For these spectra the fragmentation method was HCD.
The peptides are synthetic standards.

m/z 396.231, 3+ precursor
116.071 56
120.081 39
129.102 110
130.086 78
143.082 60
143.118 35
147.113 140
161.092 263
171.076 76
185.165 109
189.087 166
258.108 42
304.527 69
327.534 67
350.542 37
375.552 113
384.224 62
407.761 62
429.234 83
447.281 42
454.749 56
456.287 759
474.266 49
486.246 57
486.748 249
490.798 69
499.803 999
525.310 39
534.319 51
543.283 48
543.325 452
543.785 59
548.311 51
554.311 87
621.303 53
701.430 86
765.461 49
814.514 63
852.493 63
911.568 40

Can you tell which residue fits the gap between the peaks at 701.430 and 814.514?
The gap is 113.084, which matches leucine or isoleucine (L/I), residue mass 113.084.

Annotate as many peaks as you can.
y(1) +K at 147.113 | y(6) at 701.430 | y(7) +L at 814.514 | y(7)²⁺ at 407.761 | y(8) +P at 911.568 | y(8)²⁺ at 456.287 | y(8)³⁺ at 304.527 | y(9)²⁺ +S at 499.803 | y(10)²⁺ +S at 543.325 | b(2) +TS at 189.087 | y(1)-H2O at 129.102 | y(1)-NH3 at 130.086 | y(8)-H2O²⁺ at 447.281 | y(9)-H2O²⁺ at 490.798 | y(10)-H2O²⁺ at 534.319 | b(2)-H2O at 171.076 | b(3)-H2O at 258.108 | a(2) at 161.092

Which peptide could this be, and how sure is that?
TSSPLTRSPLK (99%)